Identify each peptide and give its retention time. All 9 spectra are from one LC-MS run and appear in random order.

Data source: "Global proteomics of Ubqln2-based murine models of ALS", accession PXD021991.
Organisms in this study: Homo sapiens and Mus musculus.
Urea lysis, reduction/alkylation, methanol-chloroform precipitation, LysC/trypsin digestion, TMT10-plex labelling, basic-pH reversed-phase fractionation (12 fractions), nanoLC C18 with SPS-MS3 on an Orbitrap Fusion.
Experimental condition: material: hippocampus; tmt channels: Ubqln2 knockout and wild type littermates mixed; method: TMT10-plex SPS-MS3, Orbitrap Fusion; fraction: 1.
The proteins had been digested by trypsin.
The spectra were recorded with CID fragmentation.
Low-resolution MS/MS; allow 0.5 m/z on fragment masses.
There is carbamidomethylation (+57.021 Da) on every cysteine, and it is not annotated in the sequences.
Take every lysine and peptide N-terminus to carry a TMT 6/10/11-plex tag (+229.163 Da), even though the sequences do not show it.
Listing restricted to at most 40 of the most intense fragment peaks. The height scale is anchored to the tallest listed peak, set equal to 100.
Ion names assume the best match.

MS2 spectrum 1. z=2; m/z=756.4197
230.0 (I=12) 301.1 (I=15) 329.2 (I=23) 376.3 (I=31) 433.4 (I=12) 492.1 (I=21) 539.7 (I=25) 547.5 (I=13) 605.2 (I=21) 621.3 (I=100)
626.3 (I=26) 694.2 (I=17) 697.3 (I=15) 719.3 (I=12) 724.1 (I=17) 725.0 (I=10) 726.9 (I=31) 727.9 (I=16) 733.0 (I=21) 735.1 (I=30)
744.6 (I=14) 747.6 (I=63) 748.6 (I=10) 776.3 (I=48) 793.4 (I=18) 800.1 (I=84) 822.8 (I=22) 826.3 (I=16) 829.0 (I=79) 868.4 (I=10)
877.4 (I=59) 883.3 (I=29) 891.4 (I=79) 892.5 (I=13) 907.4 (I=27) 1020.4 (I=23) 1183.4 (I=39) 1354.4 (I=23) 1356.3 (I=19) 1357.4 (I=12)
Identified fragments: y4 = 621.3; b6 = 891.4; prec-H2O^2+ = 747.6; b5 = 776.3; y9 = 1183.4; y1 = 376.3; y7 = 907.4; b1 = 329.2; y8 = 1020.4; b3 = 605.2; b2 = 492.1; y6 = 793.4; a1 = 301.1; b6 iso1 = 892.5; b4 or y5-NH3 = 719.3
Interpretation: VYLNGDGMGK
Confidence in the match: 0.99
tR = 54.1 min

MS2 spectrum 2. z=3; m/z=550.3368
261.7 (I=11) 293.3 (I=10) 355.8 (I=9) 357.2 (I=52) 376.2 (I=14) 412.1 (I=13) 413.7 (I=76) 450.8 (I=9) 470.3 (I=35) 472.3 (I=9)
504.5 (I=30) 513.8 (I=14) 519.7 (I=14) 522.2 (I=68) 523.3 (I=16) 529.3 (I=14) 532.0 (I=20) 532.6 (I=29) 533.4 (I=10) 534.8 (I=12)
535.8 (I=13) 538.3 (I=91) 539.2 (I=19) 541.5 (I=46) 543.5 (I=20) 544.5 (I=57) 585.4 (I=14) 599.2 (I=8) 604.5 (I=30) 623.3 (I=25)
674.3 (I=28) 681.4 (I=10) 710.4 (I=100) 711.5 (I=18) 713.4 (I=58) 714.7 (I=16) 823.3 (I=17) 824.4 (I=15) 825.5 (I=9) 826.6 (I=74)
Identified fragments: y6 = 710.4; b5 = 826.6; y4 = 522.2; b4 = 713.4; prec-H2O^3+ = 544.5; b6^2+ = 470.3; y9^2+ = 532.6; y5 = 623.3; y6 iso1 = 711.5; y4 iso1 = 523.3; b7^2+ = 513.8; b3 = 585.4; y7^2+ = 412.1; y4^2+ = 261.7; b10^2+ = 681.4; y6^2+ or y9^3+ = 355.8; b2 = 472.3
Interpretation: ELLQLLSTPHLR
Confidence in the match: 0.99
tR = 130.4 min

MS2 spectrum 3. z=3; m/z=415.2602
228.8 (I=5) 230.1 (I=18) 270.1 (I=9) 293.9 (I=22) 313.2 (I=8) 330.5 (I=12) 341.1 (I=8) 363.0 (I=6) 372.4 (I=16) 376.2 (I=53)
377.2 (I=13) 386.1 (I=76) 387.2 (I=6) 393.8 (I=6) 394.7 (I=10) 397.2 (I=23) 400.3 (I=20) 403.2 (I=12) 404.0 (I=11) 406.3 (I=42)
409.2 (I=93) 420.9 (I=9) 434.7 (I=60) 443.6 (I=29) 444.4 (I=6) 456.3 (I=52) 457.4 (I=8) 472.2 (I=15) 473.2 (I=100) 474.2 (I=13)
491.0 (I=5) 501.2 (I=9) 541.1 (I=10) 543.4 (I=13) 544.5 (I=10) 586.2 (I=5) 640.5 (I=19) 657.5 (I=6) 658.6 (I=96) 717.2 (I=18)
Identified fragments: y2 = 473.2; prec-H2O^3+ = 409.2; b5^2+ = 386.1; b6^2+ = 434.7; y1 = 376.2; y6^2+ = 443.6; y3^2+ = 293.9; b2 = 472.2; y1 iso1 = 377.2; b3 = 543.4; y2 iso1 = 474.2; y3 = 586.2
Interpretation: ELADLPK
Confidence in the match: 0.95
tR = 59.5 min

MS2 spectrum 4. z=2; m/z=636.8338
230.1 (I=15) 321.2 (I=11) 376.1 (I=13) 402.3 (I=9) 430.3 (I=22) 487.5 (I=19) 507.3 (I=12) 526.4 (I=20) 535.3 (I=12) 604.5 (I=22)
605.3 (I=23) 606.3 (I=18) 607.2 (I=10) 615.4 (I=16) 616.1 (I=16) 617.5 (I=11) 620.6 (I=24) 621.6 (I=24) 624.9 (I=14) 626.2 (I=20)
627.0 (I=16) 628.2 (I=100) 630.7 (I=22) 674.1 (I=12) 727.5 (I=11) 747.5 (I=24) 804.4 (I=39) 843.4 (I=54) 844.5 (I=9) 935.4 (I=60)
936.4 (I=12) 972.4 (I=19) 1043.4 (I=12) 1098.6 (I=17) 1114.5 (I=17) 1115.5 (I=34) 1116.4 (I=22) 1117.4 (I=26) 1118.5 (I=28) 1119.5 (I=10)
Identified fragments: prec-H2O^2+ = 628.2; b7 = 935.4; y7 = 843.4; b6 = 804.4; b5 = 747.5; b2 = 430.3; y4 = 526.4; y8 = 972.4; b8 = 1098.6; b7 iso1 = 936.4; y2-NH3 = 321.2; y7 iso1 = 844.5; a2 = 402.3
Interpretation: AEGFLGMYR
Confidence in the match: 0.99
tR = 67.2 min

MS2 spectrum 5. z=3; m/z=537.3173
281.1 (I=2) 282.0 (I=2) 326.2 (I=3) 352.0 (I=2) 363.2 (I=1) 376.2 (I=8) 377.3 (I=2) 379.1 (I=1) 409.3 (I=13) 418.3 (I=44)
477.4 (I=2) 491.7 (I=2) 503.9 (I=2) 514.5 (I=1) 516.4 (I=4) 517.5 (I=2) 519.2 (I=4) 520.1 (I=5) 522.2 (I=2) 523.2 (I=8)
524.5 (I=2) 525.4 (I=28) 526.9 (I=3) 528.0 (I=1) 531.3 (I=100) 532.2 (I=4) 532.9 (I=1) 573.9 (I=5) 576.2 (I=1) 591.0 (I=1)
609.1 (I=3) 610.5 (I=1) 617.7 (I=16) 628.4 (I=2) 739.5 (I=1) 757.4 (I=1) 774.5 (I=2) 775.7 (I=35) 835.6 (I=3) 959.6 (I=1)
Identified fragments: prec-H2O^3+ = 531.3; y5^2+ = 418.3; b9^2+ = 617.7; y5-H2O^2+ = 409.3; y1 = 376.2; y2 = 523.2; b9-H2O^2+ = 609.1; y3^2+ = 326.2; y5 = 835.6; b4 = 628.4; y1 iso1 = 377.3
Interpretation: LALTFPSQM[+15.9949]K
Confidence in the match: 0.99
tR = 89.0 min

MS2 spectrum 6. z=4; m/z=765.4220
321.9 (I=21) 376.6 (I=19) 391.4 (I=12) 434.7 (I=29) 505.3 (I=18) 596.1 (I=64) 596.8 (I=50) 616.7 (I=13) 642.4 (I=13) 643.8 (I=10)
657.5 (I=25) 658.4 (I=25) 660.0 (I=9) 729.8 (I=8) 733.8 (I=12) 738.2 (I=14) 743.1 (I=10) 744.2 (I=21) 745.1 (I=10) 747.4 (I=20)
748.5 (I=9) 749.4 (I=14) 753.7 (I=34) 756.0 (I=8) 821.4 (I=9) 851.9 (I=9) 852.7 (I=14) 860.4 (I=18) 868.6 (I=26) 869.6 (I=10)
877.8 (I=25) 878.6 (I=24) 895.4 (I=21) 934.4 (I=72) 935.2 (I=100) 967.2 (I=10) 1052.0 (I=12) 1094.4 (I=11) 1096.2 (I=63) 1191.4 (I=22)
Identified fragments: b13^2+ = 934.4; b16^2+ = 1096.2; y8^2+ = 596.8; y5^2+ = 434.7; y5 = 868.6; y3^2+ = 321.9; b5 = 747.4; b6 = 860.4; y2 = 505.3; y3 = 642.4; y14^2+ = 1052.0; y15^3+ = 733.8; y5 iso1 = 869.6; b11^2+ = 821.4; b5 iso1 = 748.5
Interpretation: EEMGALPKPETILPPEPEHEK
Confidence in the match: 0.99
tR = 98.7 min

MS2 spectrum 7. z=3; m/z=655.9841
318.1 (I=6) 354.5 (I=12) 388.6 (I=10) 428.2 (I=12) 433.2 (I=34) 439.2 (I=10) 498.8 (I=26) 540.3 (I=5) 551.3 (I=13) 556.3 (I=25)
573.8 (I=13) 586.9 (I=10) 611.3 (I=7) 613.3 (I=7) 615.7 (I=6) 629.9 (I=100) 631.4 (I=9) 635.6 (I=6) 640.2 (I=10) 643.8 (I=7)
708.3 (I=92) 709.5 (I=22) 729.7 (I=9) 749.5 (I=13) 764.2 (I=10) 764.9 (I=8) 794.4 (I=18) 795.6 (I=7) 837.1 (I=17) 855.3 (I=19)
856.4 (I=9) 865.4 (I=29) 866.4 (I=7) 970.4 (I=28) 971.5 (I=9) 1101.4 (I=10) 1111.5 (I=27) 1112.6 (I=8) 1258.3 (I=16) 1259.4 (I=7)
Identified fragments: b9^2+ = 629.9; y6 = 708.3; b6^2+ = 433.2; b6 = 865.4; y8 = 970.4; b8 = 1111.5; b7^2+ = 498.8; b8^2+ = 556.3; y6 iso1 = 709.5; y7 = 855.3; b5 = 794.4; b13-H2O^2+ = 837.1; y9^2+ = 551.3; y6^2+ = 354.5; y7^2+ = 428.2; y10^2+ = 586.9; y9 = 1101.4; b12^2+ = 764.2; y3 = 439.2; y7 iso1 = 856.4; y8 iso1 = 971.5; b4 = 631.4; b8 iso1 = 1112.6; b5 iso1 = 795.6; y5 = 611.3; b6 iso1 = 866.4; b4-H2O = 613.3; y4 = 540.3
Interpretation: GGWTYAMDFPATYTR
Confidence in the match: 0.99
tR = 107.9 min

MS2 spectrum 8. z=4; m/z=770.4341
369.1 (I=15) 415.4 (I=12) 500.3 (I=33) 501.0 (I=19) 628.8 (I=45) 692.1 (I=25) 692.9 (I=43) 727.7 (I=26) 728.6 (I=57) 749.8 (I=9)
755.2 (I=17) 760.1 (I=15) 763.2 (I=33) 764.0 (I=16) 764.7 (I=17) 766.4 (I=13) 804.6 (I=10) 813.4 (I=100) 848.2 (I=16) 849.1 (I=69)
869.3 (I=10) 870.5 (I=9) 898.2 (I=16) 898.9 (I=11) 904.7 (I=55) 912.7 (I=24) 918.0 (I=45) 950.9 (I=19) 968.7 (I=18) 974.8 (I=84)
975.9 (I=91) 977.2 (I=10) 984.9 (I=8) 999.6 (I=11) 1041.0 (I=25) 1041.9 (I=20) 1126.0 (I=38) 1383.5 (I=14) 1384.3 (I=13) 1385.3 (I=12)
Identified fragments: y5 or y13^2+ = 813.4; b18^2+ = 975.9; b10^2+ = 628.8; y10^2+ = 692.9; y19^2+ = 1126.0; y6^2+ = 500.3; b13^2+ = 763.2; b19^2+ = 1041.0; y15^2+ = 912.7; y3 = 369.1; y10 = 1383.5; y10 iso1 = 1384.3; b6^2+ = 415.4; y6 = 999.6; y16^2+ = 977.2
Interpretation: VGSSLRPSLEAQAVAPSAEWSKPPR
Confidence in the match: 0.99
tR = 84.5 min

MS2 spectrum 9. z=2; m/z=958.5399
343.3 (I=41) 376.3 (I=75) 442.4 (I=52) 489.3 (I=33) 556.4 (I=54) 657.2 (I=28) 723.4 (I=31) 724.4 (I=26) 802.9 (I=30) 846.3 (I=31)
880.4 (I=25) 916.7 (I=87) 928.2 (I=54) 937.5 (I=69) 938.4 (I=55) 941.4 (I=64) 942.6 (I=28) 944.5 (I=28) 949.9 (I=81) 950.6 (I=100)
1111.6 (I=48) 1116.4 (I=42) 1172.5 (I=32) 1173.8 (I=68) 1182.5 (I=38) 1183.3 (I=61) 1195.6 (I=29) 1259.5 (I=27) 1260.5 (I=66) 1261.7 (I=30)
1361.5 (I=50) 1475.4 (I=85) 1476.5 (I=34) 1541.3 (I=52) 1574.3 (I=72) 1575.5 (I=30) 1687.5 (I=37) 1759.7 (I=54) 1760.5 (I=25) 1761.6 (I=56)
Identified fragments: prec-H2O^2+ = 949.9; y1 = 376.3; b3 = 556.4; b2 = 442.4; b1 = 343.3; y2 = 489.3; y8 = 1172.5; y4 = 723.4; b4 = 657.2; y9 = 1259.5
Interpretation: LVNTSGFNMSFLK
Confidence in the match: 0.99
tR = 142.9 min